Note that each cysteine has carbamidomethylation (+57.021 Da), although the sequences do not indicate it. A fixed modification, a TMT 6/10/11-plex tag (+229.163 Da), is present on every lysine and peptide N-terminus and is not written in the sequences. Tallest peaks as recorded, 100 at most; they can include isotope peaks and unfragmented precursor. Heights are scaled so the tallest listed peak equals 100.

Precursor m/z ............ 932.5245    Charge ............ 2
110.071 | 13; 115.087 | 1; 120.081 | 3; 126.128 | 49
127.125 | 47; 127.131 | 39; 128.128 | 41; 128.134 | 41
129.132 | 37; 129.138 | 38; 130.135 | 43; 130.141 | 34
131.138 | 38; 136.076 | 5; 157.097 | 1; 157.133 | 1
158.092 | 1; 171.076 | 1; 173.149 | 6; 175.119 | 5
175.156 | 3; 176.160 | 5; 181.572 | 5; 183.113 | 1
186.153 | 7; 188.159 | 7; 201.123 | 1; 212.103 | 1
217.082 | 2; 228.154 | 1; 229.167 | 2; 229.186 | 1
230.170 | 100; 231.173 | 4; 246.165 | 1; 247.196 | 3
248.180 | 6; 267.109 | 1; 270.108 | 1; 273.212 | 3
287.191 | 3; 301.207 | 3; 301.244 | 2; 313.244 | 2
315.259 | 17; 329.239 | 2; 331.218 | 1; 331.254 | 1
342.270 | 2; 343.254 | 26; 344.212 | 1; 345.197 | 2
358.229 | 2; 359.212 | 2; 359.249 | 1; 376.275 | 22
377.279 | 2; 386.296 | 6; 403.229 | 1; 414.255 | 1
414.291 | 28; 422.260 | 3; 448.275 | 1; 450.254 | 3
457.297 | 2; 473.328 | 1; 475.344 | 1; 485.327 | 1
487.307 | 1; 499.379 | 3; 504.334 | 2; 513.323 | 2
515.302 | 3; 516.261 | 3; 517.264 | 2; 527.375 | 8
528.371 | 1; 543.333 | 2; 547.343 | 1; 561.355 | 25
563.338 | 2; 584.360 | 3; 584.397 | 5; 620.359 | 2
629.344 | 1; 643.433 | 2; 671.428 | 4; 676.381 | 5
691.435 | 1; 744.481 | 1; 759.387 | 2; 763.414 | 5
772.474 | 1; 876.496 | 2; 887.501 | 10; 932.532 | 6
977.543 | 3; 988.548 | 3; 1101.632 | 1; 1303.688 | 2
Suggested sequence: LALGSTDTLSN(deam)GQK (secure)
Mass error: -0.6 ppm | Share of listed intensity explained: 82% | Cleavages seen: 13 of 13 | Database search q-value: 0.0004 | From protein: PH and SEC7 domain-containing protein 1 (Psd, Q5DTT2) | Location: 539-552 | Order not shown by the fragments: none
Peaks accounted for: y1 +K (376.275) | y2 +Q (504.334) | y3 +G (561.355) | y4 +N(deam) (676.381) | y5 +S (763.414) | y6 +L (876.496) | y7 +T (977.543) | b1 +L (343.254) | b2 +A (414.291) | b3 +L (527.375) | b4 +G (584.397) | b5 +S (671.428) | b6 +T (772.474) | b7 +D (887.501) | b8 +T (988.548) | b9 +L (1101.632) | b11 +SN(deam) (1303.688) | y1-17 (359.249) | y2-17 (487.307) | a1 (315.259) | a2 (386.296) | a3 (499.379) | a5 (643.433) | a6 (744.481) | internal LS-18 (183.113) | internal LS (201.123) | internal TD (217.082) | tag ion (230.170) | reporter ion (126.128) | reporter ion (127.125) | reporter ion (127.131) | reporter ion (128.128) | reporter ion (128.134) | reporter ion (129.132) | reporter ion (129.138) | reporter ion (130.135) | reporter ion (130.141) | reporter ion (131.138) | tag ion+i (231.173) | y1+i (377.279)

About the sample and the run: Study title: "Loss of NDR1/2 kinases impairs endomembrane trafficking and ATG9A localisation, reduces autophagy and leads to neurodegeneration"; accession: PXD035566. The analysed material came from Mus musculus. Hippocampus lysis, trypsin digestion, TMT 10-plex labelling, pooling, C18 cleanup, sequential TiO2/Fe-NTA phosphoenrichment (flow-through for total proteome), high-pH reversed-phase fractionation; DDA on Orbitrap Eclipse with HCD MS2 or SPS MS3. Conditions of this sample: strain: C57BL/6J background; material: hippocampus; time: postnatal day 20; extract: total proteome (phospho-enrichment flow-through), high-pH reversed-phase fraction; tmt mix: 5 control and 5 Ndr1/2 double knockout hippocampi; fraction: high-pH fraction 4. Peptides were generated by digestion with trypsin. Fragmentation was carried out by HCD, with Orbitrap Eclipse as the instrument.